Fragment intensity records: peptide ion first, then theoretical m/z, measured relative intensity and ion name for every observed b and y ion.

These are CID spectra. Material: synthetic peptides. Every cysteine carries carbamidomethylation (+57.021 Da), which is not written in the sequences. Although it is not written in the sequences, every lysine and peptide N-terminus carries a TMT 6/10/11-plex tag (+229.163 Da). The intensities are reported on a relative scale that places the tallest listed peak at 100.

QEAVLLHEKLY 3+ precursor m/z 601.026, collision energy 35
358.229	3	b1+
459.766	74	y5++
487.271	20	b2+
510.806	54	b7++
516.308	14	y6++
558.308	17	b3+
572.850	9	y7++
575.327	86	b8++
652.423	66	y3+
657.377	63	b4+
722.424	3	y10++
770.461	89	b5+
781.466	86	y4+
883.545	100	b6+
918.525	51	y5+
1031.609	9	y6+

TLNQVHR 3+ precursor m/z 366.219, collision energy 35
156.593	16	y2++
175.119	19	y1+
206.127	6	y3++
270.156	8	y4++
312.178	100	y2+
327.178	10	y5++
331.218	24	b1+
383.720	4	y6++
411.246	58	y3+
444.302	53	b2+
461.769	17	b6++
539.305	16	y4+
558.345	34	b3+
653.348	1	y5+
686.403	29	b4+
785.472	5	b5+

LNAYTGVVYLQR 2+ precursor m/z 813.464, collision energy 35
303.178	3	y2+
343.254	46	b1+
416.262	13	y3+
457.297	44	b2+
528.334	37	b3+
579.325	23	y4+
642.341	2	y11++
678.393	23	y5+
691.398	40	b4+
777.462	19	y6+
792.445	83	b5+
834.483	30	y7+
849.467	34	b6+
935.531	49	y8+
948.535	62	b7+
1047.604	67	b8+
1098.594	55	y9+
1169.631	37	y10+
1210.667	33	b9+
1283.674	100	y11+
1323.751	20	b10+
1451.810	23	b11+

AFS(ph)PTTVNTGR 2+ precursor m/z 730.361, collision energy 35
273.653	2	y5++
301.207	5	b1+
333.188	1	y3+
374.701	1	y7++
447.231	5	y4+
448.276	7	b2+
546.299	7	y5+
615.274	3	b3+
647.347	9	y6+
712.327	29	b4+
748.395	2	y7+
845.448	100	y8+
914.422	4	b6+
1012.446	2	y9+
1127.534	2	b8+
1159.514	2	y10+
1285.603	2	b10+